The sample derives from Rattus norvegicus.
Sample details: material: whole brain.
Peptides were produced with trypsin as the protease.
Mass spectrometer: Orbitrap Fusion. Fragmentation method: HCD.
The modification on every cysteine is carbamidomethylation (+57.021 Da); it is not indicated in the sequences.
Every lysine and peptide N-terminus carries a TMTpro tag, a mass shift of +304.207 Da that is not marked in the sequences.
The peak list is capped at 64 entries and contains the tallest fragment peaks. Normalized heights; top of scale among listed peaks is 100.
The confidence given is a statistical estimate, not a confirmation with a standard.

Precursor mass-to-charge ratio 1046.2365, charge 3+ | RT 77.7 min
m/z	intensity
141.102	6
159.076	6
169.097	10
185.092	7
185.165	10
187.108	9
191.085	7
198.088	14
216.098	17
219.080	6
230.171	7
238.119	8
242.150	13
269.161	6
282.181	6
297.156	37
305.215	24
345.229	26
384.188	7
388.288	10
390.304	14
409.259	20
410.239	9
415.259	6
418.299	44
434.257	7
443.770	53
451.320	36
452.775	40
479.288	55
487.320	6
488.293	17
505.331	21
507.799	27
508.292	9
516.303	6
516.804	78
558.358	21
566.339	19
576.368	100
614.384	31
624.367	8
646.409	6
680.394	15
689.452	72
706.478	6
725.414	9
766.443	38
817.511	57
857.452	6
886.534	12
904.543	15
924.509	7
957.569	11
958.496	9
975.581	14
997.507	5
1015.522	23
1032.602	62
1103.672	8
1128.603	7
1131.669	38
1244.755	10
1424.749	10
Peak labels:
* 451.320 = y1
* 614.384 = y2
* 418.299 = b1
* 505.331 = b2
* 576.368 = b3
* 689.452 = b4
* 817.511 = b5
* 904.543 = b6
* 975.581 = b7
* 1032.602 = b8
* 1131.669 = b9
* 1244.755 = b10
* 857.452 = y4-CH4SO
* 958.496 = y5-CH4SO
* 1015.522 = y6-CH4SO
* 1128.603 = y7-CH4SO
* 1424.749 = y10-CH4SO
* 487.320 = b2-H2O
* 558.358 = b3-H2O
* 886.534 = b6-H2O
* 957.569 = b7-H2O
* 390.304 = a1
* 1103.672 = a9
* 141.102 = internal PA-CO
* 159.076 = internal SA
* 169.097 = internal PA
* 185.092 = internal SP
* 187.108 = internal VS
* 191.085 = internal SM-CO
* 198.088 = internal QS-H2O
* 216.098 = internal QS
* 219.080 = internal SM
* 242.150 = internal LQ
* 297.156 = internal PAQ
* 384.188 = internal SPAQ
* 410.239 = internal PAQL
* 305.215 = cleaved tag
Peptide call: ISALQSAGVIVSMSPAQLGTCM(+15.99)YK
Confidence in the match: medium
Not ruled out: ISALQSAGVIVSM(+15.99)SPAQLGTCMYK, very low
The peaks do not settle the modification site.